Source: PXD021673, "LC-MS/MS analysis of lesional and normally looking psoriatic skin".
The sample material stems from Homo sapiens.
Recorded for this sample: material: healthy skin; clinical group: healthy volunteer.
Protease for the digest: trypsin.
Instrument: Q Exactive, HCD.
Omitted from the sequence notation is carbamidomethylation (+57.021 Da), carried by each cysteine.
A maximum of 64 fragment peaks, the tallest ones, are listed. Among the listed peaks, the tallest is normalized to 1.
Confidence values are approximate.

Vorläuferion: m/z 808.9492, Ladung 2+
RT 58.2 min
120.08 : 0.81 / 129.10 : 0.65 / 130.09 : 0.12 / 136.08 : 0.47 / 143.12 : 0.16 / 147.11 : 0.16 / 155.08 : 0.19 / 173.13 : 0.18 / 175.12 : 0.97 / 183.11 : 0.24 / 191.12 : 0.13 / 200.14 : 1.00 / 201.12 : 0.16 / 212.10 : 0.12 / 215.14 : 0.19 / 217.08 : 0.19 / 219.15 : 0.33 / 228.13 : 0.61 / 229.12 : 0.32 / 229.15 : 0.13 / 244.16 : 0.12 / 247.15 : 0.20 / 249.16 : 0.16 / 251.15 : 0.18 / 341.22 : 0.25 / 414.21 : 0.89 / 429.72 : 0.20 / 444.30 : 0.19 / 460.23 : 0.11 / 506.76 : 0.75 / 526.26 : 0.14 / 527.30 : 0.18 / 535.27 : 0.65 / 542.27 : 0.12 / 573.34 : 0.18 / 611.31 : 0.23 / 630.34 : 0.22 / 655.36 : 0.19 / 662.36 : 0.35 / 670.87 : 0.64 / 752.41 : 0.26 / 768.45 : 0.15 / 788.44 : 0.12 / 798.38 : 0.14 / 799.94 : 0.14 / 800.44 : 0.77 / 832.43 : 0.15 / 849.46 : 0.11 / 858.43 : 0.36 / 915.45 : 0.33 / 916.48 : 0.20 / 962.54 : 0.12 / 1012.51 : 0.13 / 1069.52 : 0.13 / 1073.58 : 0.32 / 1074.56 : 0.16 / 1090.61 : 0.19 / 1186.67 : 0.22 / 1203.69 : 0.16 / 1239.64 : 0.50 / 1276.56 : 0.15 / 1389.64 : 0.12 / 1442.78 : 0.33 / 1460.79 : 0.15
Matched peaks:
y1 175.12
y3 444.30
y4 573.34
y6 849.46
y7 962.54
y8 1090.61
y9 1203.69
y10++ 670.87
y11++ 752.41
b3 414.21
b4 527.30
b5 655.36
b6 768.45
b11 1442.78
y6-NH3 832.43
y8-NH3 1073.58
y9-NH3 1186.67
y10-NH3++ 662.36
a2 249.16
prec-H2O++ 799.94
prec-NH3++ 800.44
int HL 251.15
F immonium 120.08
Y immonium 136.08
Peptide: IYHLQLFEELRR (prob. 0.99)
Formula: C75H117N21O19
Calculated monoisotopic mass: 1615.8835 Da
Error: +0.2 ppm
Share of listed intensity explained: 44%
Cleavages seen: 9 of 11
Organism: Homo sapiens
Neutral mass: 1615.884 Da
Residues the ladder does not order: F7-E8, L10-R11